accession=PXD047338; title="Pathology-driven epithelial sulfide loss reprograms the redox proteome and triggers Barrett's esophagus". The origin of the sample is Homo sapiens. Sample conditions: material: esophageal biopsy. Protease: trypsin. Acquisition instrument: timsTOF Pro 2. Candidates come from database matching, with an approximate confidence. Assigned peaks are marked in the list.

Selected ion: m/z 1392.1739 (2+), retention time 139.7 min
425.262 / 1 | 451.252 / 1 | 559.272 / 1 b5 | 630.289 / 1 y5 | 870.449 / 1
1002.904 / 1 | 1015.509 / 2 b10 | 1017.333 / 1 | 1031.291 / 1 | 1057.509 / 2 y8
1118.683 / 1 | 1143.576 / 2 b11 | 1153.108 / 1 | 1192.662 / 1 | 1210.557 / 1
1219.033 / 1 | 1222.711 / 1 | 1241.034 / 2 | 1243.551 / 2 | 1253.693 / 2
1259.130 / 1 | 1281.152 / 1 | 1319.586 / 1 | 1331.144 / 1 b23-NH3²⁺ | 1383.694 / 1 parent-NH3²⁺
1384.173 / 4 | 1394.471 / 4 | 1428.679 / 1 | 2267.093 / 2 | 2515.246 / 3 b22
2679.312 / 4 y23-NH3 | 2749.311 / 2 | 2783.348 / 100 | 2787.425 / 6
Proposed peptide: SLDKDGTGQIQVNIQEWLQLTM(ox)YS
Probability correct: 90%
Intensity explained: 11%
Backbone bonds with an ion: 6 of 23
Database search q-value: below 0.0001
From protein: Calpain small subunit 1 (CAPNS1, P04632)
Position in protein: 245-268
Measured neutral mass: 2782.333 Da